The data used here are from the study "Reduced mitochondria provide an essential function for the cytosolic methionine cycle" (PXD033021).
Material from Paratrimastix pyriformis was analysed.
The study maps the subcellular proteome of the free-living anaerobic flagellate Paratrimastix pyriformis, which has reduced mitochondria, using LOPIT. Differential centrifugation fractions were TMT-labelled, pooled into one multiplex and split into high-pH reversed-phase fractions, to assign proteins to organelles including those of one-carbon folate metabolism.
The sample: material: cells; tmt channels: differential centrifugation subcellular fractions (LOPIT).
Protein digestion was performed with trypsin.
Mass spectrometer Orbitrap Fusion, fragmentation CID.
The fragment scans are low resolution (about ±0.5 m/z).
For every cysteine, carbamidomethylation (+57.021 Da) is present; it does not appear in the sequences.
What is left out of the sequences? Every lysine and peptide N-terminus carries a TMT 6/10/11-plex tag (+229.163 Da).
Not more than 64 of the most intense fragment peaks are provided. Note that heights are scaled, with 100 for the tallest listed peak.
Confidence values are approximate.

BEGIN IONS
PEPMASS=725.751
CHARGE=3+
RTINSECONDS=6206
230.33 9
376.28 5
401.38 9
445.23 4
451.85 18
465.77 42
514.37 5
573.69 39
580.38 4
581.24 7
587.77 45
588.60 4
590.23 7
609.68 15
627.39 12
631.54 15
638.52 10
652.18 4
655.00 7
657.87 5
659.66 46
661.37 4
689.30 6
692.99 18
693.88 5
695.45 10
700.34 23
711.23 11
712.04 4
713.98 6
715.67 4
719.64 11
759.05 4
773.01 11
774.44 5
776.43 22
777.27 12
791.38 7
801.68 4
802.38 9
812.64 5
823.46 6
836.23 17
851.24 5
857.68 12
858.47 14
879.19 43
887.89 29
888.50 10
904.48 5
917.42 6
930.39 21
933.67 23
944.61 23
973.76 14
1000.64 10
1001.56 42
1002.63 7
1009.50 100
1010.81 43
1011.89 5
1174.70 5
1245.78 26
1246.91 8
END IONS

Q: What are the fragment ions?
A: [(587.77, "b6²⁺"), (879.19, "b11-H2O²⁺"), (1010.81, "b5-NH3"), (1001.56, "y8 or b13²⁺"), (465.77, "b4²⁺"), (573.69, "b3"), (887.89, "b11²⁺"), (1245.78, "y10"), (944.61, "b12²⁺"), (930.39, "y13²⁺"), (692.99, "b8²⁺"), (631.54, "y5"), (627.39, "b7-H2O²⁺"), (773.01, "b9²⁺"), (401.38, "y3"), (802.38, "y11²⁺"), (1246.91, "y10 M+1"), (791.38, "y6"), (823.46, "b10²⁺"), (514.37, "b5²⁺"), (774.44, "y6-NH3"), (1174.70, "b6"), (904.48, "y7"), (1011.89, "b5-NH3 M+1"), (445.23, "b2")]

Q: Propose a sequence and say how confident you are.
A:
1) SQQKPFPLCTELLR (prob. 0.99)

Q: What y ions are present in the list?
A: y3, y5, y6, y7, y10, y11 and y13.

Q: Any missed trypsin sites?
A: No.

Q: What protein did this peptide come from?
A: Nuclear pore protein (PAPYR_2077, A0ABQ8UST2), residues 182 to 195.